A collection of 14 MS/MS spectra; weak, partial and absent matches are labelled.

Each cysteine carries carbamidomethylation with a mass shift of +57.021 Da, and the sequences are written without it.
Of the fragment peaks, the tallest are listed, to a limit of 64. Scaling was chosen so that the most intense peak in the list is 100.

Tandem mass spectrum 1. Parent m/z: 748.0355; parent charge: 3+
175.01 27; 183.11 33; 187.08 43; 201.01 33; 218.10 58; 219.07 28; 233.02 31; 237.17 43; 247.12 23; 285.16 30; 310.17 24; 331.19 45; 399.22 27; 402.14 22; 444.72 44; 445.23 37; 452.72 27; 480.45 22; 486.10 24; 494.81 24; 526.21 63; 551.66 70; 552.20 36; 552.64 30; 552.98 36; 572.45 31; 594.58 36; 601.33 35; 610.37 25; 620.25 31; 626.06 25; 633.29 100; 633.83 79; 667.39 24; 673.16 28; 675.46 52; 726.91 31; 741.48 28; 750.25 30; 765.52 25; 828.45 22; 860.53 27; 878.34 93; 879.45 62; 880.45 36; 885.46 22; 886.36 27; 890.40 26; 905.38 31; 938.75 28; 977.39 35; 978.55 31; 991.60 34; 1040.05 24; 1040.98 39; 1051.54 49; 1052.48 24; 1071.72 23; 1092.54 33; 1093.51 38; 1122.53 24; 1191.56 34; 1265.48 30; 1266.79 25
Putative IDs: {"YPLVHFFM[Oxidation]VDVEESMALAK": "confident, 99%"}
Modified residues: oxidation on M8 | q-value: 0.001 | Observed mass: 2241.085 Da | Stretches of unproven order: L3-V4, S14-M15, A18-K19
Fragment annotation:
218.10 → y2
233.02 → a2
331.19 → y3
402.14 → y4
452.72 → b7(2+)
480.45 → y9-18(2+)
526.21 → b8(2+)
610.37 → b5
620.25 → y6
633.29 → b10(2+)
878.34 → y8
879.45 → y8 isotope
885.46 → y15(2+)
886.36 → b7-18
977.39 → y9
991.60 → y17(2+)
1040.05 → y18(2+)
1051.54 → b8
1052.48 → b8 isotope
1092.54 → y10
1191.56 → y11
1265.48 → b10

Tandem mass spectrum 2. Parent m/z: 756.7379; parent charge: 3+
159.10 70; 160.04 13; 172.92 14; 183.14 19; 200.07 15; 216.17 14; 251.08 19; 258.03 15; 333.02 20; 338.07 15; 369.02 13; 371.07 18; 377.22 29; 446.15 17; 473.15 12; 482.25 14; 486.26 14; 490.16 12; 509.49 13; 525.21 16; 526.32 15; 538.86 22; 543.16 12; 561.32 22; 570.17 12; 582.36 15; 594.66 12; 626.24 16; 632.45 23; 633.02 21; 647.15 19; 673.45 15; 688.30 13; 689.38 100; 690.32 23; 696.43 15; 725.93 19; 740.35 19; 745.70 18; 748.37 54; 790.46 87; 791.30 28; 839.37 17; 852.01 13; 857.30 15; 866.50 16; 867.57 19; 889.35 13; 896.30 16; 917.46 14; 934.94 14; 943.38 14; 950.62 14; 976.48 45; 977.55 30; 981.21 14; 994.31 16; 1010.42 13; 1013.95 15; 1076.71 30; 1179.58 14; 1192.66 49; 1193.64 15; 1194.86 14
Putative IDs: {"VTHKETLGPISEWTGAAITTR": "confident, 99%"}
Modified residues: none | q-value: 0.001 | Observed mass: 2267.192 Da | Stretches of unproven order: V1-T6, L7-G8, A17-I18, T19-R21
Fragment annotation:
159.10 → imm. W
183.14 → b2-18
377.22 → y3
482.25 → b9(2+)
538.86 → b10(2+)
561.32 → y5
582.36 → b11(2+)
632.45 → y6
647.15 → b12(2+)
689.38 → y7
690.32 → y7 isotope
696.43 → b6
740.35 → b13(2+)
790.46 → y8
791.30 → y8 isotope
866.50 → b8
976.48 → y9
977.55 → y9 isotope
1076.71 → b10
1192.66 → y11
1193.64 → y11 isotope

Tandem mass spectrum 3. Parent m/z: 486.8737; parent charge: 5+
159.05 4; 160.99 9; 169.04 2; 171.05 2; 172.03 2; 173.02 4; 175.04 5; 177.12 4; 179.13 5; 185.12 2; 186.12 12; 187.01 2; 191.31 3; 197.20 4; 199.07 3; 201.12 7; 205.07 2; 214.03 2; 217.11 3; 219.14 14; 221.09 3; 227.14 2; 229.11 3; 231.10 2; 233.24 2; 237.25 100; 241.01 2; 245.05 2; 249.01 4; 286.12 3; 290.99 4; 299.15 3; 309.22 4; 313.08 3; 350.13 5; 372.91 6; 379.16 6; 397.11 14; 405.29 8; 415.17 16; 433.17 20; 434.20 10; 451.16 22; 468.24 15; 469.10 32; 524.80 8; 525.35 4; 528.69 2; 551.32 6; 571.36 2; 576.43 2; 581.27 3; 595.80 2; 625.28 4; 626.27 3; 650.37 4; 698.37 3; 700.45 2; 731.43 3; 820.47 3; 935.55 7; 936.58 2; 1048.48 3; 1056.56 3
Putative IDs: {"NVGIGKDHTIFSLIDGLVKFEK": "probable, 90%"}
Modified residues: none | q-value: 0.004 | Observed mass: 2429.332 Da | Stretches of unproven order: N1-V2, G3-I10, F11-L13, G16-L17, V18-K22
Fragment annotation:
186.12 → a2
214.03 → b2
405.29 → y3-18
468.24 → y8(2+)
524.80 → y9(2+)
650.37 → y5
698.37 → y12(2+)
820.47 → y7
935.55 → y8
936.58 → y8 isotope
1048.48 → y9

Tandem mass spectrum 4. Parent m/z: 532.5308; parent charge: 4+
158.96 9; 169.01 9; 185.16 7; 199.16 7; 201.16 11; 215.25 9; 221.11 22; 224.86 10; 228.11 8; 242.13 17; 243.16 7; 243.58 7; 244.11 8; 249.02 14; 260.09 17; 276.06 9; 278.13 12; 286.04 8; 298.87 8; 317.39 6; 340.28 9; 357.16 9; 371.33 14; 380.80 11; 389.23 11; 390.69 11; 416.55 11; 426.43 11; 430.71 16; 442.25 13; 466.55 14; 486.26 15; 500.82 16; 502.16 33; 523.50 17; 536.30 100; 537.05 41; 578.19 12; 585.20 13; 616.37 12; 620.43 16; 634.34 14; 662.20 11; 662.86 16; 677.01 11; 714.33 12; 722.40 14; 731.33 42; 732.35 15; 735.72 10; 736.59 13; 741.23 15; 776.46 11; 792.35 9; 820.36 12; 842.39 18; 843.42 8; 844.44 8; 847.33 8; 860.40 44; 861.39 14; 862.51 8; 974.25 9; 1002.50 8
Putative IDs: {"LKEAMDSKPAPVEDNLELK": "confident, 99%"}
Modified residues: none | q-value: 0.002 | Observed mass: 2126.094 Da | Stretches of unproven order: L1-K2, E3-A4, M5-S7, K8-P9, P11-V12, L18-K19
Fragment annotation:
242.13 → b2
260.09 → y2
389.23 → y3
430.71 → y7(2+)
442.25 → b4
500.82 → b9(2+)
502.16 → y4
536.30 → b10(2+)
616.37 → y5
634.34 → b12(2+)
677.01 → y12(2+)
714.33 → y6-17
731.33 → y6
732.35 → y6 isotope
842.39 → y7-18
860.40 → y7
861.39 → y7 isotope

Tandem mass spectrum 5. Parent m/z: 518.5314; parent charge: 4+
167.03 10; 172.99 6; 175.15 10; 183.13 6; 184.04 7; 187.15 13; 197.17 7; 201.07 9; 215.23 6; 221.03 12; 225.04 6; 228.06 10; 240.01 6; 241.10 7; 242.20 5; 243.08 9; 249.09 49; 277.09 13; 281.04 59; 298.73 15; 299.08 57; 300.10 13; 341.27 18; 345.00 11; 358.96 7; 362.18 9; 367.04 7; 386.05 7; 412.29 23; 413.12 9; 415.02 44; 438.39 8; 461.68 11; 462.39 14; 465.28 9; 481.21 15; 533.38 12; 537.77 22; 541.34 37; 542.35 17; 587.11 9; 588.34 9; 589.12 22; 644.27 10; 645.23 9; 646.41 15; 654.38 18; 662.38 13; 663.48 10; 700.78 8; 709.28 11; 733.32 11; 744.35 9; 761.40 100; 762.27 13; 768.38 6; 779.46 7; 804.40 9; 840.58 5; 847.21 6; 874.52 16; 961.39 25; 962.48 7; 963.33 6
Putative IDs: {"KLVAELNQTLNNAEEEKK": "confident, 99%"}
Modified residues: none | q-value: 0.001 | Observed mass: 2070.096 Da | Stretches of unproven order: K1-L2, E15-K18
Fragment annotation:
242.20 → b2
341.27 → b3
412.29 → b4
413.12 → b4 isotope
481.21 → y8(2+)
533.38 → y4
537.77 → y9(2+)
541.34 → b5
542.35 → b5 isotope
588.34 → y10(2+)
654.38 → b6
662.38 → y5
709.28 → y12(2+)
733.32 → y6
761.40 → b14-18(2+) or b14-17(2+)
768.38 → b7
961.39 → y8
962.48 → y8 isotope

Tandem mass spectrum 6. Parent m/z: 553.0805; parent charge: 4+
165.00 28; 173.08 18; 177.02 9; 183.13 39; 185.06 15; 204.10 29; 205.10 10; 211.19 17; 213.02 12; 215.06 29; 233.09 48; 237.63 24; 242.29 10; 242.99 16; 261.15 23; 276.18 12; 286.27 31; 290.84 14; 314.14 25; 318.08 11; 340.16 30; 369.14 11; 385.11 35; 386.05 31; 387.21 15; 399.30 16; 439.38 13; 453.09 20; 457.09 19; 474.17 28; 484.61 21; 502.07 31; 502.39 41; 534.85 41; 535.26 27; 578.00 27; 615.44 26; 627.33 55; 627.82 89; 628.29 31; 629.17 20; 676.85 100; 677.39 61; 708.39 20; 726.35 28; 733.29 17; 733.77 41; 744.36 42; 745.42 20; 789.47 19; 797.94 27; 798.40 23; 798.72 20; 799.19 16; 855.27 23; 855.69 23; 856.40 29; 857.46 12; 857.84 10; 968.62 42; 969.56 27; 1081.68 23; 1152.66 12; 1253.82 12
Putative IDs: {"LFGSPIEIVTALIFKTFKGK": "confident, 99%"}
Modified residues: none | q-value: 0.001 | Observed mass: 2208.293 Da | Stretches of unproven order: L1-F2, S4-P5, T16-K18, G19-K20
Fragment annotation:
204.10 → y2
233.09 → a2
261.15 → b2
290.84 → y5(2+)
314.14 → y3-18
318.08 → b3
385.11 → y10(3+)
502.39 → b5
615.44 → b6
627.82 → y11(2+)
676.85 → y12(2+)
708.39 → y6
726.35 → b7-18
733.77 → y13(2+)
744.36 → b7
745.42 → b7 isotope
797.94 → y14(2+)
855.69 → y7
968.62 → y8
969.56 → y8 isotope
1081.68 → y9
1152.66 → y10
1253.82 → y11

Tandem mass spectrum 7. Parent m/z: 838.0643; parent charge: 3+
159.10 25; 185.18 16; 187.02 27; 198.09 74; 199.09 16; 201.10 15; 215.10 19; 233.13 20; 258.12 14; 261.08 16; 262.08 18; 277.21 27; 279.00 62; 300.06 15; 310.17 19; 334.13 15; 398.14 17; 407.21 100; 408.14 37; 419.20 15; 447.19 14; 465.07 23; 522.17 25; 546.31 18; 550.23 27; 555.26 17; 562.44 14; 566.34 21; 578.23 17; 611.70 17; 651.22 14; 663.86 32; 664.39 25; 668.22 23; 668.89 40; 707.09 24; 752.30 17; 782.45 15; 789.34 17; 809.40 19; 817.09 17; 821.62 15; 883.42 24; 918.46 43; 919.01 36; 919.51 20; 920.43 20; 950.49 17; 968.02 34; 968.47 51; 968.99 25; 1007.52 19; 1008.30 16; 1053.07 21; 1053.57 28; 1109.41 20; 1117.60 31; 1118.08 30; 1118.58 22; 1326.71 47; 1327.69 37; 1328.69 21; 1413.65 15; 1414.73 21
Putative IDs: {"M[Oxidation]MEGIVATSYSPGDKFFIDPYK": "likely, 75%", "MM[Oxidation]EGIVATSYSPGDKFFIDPYK": "unlikely, 25%"}
The fragments leave the site open.
Observed mass: 2511.171 Da
Fragment annotation (first sequence):
261.08 → b2-18
279.00 → b2
310.17 → y2
407.21 → y3
447.19 → b4-18
465.07 → b4
522.17 → y4
550.23 → a5 or b10(2+)
578.23 → b5
663.86 → y11(2+)
782.45 → y6
789.34 → y13(2+) or y21(3+)
883.42 → y15(2+)
918.46 → y16(2+)
968.47 → y17(2+)
1053.07 → y19(2+)
1117.60 → y20(2+)
1326.71 → y11
1327.69 → y11 isotope
1413.65 → y12

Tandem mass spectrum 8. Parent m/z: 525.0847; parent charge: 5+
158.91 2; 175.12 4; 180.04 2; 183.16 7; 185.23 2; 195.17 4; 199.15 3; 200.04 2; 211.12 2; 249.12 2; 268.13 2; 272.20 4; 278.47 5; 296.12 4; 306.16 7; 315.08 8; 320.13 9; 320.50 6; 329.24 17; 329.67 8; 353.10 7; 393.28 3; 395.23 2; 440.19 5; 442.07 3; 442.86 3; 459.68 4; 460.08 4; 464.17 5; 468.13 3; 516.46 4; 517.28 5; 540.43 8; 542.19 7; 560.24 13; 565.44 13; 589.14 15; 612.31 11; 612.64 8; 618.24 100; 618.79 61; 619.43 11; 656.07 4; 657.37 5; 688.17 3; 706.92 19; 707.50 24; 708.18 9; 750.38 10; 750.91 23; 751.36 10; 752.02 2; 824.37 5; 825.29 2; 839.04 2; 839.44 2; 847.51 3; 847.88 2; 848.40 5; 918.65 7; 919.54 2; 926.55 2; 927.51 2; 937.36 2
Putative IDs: {"TGHYTPISAGHSPLKRPLQEYIR": "confident, 99%"}
Modified residues: none | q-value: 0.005 | Observed mass: 2620.387 Da | Stretches of unproven order: T1-H3, Y4-T5, G10-H11, P13-R16, P17-L18, Q19-I22
Fragment annotation:
175.12 → y1
268.13 → a3
296.12 → b3
329.24 → b6(2+)
542.19 → b5-18
560.24 → b5
565.44 → y14(3+)
589.14 → y15(3+)
618.24 → y16(3+)
657.37 → b6
706.92 → y11(2+)
708.18 → y5
750.91 → y12(2+)
847.51 → y14(2+)
918.65 → y7
919.54 → y7 isotope

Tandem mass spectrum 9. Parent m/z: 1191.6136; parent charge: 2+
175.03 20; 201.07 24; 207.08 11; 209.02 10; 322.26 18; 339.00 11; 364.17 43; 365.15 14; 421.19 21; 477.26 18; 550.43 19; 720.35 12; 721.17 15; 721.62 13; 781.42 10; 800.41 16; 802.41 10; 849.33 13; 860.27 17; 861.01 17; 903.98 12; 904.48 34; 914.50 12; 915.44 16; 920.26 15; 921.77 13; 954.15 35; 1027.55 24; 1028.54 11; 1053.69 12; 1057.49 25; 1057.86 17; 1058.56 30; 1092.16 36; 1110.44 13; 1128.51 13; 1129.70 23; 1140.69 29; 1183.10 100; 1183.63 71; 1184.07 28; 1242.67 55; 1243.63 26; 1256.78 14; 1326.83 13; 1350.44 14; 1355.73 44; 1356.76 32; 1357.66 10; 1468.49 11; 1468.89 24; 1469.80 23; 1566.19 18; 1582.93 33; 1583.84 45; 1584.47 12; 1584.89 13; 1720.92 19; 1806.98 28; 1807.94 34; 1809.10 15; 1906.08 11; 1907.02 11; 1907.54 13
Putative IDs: {"EAYLVSHNLLNAHAEAVEVFR": "confident, 99%"}
Modified residues: none | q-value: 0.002 | Observed mass: 2381.213 Da | Stretches of unproven order: E1-A2, S6-H7, A16-V17
Fragment annotation:
175.03 → y1
201.07 → b2
322.26 → y2
364.17 → b3
365.15 → b3 isotope
421.19 → y3
477.26 → b4
550.43 → y4
720.35 → y6
800.41 → b7
849.33 → y7
903.98 → y16(2+)
914.50 → b8
920.26 → y8
1027.55 → b9
1028.54 → b9 isotope
1057.49 → y9
1128.51 → y10
1140.69 → b10
1183.10 → parent-18(2+)
1242.67 → y11
1243.63 → y11 isotope
1355.73 → y12
1356.76 → y12 isotope
1468.89 → y13
1469.80 → y13 isotope
1582.93 → y14
1806.98 → y16
1807.94 → y16 isotope
1906.08 → y17
1907.02 → y17 isotope

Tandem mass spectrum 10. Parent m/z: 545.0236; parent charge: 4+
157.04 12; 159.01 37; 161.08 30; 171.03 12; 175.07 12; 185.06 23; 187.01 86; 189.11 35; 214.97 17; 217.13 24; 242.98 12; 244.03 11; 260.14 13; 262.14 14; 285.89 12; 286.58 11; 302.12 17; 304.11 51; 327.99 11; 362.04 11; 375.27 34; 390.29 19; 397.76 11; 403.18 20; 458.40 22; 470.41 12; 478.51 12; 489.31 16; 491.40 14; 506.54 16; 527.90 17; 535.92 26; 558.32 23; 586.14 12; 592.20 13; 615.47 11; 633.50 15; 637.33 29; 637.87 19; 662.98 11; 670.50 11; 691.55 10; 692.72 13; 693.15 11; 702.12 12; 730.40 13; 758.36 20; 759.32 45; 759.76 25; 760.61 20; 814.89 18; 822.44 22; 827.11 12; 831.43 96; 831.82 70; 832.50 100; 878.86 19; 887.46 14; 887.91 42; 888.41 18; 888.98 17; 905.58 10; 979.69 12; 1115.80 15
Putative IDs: {"TSDVIGSDEGTHFTLQVKDK": "confident, 99%"}
Modified residues: none | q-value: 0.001 | Observed mass: 2176.065 Da | Stretches of unproven order: T1-S2, G10-T11, H12-T14, L15-Q16, D19-K20
Fragment annotation:
161.08 → a2
189.11 → b2
262.14 → y2
304.11 → b3
390.29 → y3
403.18 → b4
489.31 → y4
535.92 → y14(3+)
558.32 → y9(2+)
637.33 → y11(2+)
702.12 → y12(2+)
730.40 → y6
759.32 → y13(2+)
831.82 → y15(2+)
887.91 → y16(2+)

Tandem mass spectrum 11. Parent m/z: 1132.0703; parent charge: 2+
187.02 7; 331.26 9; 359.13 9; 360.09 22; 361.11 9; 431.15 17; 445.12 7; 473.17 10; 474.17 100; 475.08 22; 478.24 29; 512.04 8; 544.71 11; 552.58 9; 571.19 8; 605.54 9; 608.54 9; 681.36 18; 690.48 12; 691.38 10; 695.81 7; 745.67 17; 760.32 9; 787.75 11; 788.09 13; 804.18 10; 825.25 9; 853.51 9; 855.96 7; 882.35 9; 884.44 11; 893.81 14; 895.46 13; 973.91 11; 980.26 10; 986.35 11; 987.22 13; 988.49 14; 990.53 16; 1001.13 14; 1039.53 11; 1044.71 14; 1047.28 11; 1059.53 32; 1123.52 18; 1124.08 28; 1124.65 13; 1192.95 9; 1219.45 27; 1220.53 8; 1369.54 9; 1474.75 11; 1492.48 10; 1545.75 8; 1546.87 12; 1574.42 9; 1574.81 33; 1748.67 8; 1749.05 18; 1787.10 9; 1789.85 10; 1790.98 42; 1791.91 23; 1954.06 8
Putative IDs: {"SRDDPNGKFSDGLIAPDFLAK": "confident, 99%"}
Modified residues: none | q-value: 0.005 | Observed mass: 2262.126 Da | Stretches of unproven order: S1-D3, N6-D11, G12-L13, I14-A15, P16-D17, L19-K21
Fragment annotation:
331.26 → y3
359.13 → b3
474.17 → b4
475.08 → b4 isotope
478.24 → y4
571.19 → b5
690.48 → y6
695.81 → b13(2+)
853.51 → b8-17
895.46 → y17(2+)
1044.71 → y10
1219.45 → b11
1220.53 → b11 isotope
1545.75 → a15
1789.85 → y17

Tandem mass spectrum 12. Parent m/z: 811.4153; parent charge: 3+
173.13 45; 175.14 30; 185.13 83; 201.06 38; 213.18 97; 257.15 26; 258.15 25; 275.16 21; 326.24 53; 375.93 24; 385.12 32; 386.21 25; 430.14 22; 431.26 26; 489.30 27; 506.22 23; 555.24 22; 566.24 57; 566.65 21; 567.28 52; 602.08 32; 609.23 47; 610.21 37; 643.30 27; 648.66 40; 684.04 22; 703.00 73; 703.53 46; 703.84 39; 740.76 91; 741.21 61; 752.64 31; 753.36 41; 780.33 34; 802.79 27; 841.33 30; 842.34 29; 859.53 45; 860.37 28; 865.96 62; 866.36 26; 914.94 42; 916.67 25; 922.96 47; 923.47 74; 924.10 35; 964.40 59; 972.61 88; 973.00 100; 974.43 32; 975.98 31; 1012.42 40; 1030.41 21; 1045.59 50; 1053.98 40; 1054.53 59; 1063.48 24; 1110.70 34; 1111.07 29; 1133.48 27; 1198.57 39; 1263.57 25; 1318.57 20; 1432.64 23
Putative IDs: {"LVLYVNGNKNDGGNDHISLYAR": "confident, 99%"}
Modified residues: none | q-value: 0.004 | Observed mass: 2431.224 Da | Stretches of unproven order: L1-V2, G7-N8, K9-D11, G12-N14, H16-I17, S18-L19, Y20-A21
Fragment annotation:
175.14 → y1
185.13 → a2
213.18 → b2
326.24 → b3
489.30 → b4
602.08 → y11(2+)
609.23 → y5
648.66 → y18(3+)
740.76 → y20(3+)
780.33 → y14(2+)
859.53 → y7
860.37 → y7 isotope
865.96 → y16(2+)
922.96 → y17(2+)
972.61 → y18(2+)
974.43 → y8
1012.42 → b19(2+)
1053.98 → y19(2+)
1110.70 → y20(2+)

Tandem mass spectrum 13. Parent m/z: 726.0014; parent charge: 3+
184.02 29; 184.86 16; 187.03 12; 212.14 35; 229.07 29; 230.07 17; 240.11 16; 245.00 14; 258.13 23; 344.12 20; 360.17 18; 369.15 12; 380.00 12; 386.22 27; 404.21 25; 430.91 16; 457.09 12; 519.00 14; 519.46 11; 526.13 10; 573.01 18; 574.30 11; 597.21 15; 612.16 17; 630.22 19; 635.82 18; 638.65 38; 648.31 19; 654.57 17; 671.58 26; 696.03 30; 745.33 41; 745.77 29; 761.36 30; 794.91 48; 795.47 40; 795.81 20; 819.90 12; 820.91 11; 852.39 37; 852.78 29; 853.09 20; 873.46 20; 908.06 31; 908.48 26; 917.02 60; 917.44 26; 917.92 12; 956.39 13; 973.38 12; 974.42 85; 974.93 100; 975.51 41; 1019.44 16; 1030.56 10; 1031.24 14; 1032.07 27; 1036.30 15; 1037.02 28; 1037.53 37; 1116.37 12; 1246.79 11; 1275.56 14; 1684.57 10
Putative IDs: {"NNDEDVVDEKEKLEDEQK": "confident, 99%"}
Modified residues: none | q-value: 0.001 | Observed mass: 2174.982 Da | Stretches of unproven order: K10-K12, E16-K18
Fragment annotation:
212.14 → b2-17
229.07 → b2
258.13 → y2-17
344.12 → b3
386.22 → y3-18
404.21 → y3
519.00 → y4
638.65 → y10(2+)
648.31 → y5
696.03 → y11(2+)
745.33 → y12(2+)
761.36 → y6
794.91 → y13(2+)
852.39 → y14(2+)
908.06 → y15-18(2+)
917.02 → y15(2+)
974.93 → y16(2+)
1030.56 → b9
1275.56 → y10

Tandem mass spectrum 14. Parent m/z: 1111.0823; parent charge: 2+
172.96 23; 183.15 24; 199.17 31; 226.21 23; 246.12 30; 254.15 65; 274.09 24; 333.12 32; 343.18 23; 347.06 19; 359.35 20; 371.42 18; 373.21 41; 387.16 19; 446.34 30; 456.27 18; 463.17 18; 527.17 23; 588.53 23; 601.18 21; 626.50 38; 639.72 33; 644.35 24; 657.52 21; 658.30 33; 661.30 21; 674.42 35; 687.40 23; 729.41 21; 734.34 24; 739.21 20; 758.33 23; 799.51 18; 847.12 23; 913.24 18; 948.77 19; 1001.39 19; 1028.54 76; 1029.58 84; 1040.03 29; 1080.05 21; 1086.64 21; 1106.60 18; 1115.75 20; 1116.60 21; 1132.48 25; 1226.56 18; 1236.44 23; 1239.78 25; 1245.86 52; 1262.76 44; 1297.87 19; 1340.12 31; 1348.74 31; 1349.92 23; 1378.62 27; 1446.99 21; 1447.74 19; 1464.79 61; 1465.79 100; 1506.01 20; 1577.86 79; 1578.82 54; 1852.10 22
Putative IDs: {"QKKLM[Oxidation]INNEM[Oxidation]DLSDAVIVK": "probable, 90%"}
Modified residues: oxidation on M5 and oxidation on M10 | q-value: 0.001 | Observed mass: 2220.150 Da | Stretches of unproven order: Q1-I6, N7-E9, D11-S13, A15-V16, V18-K19
Fragment annotation:
246.12 → y2
359.35 → y3
644.35 → y6
758.33 → b6
847.12 → b14(2+)
1106.60 → y10
1115.75 → b9
1262.76 → b10
1577.86 → b13
1578.82 → b13 isotope

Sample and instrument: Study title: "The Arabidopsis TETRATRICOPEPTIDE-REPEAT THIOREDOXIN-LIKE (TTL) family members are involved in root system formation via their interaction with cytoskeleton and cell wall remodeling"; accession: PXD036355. This one is from Arabidopsis thaliana. The proteins were cleaved with trypsin. Acquisition was done on Orbitrap Fusion. The fragment scans are low resolution (about ±0.5 m/z).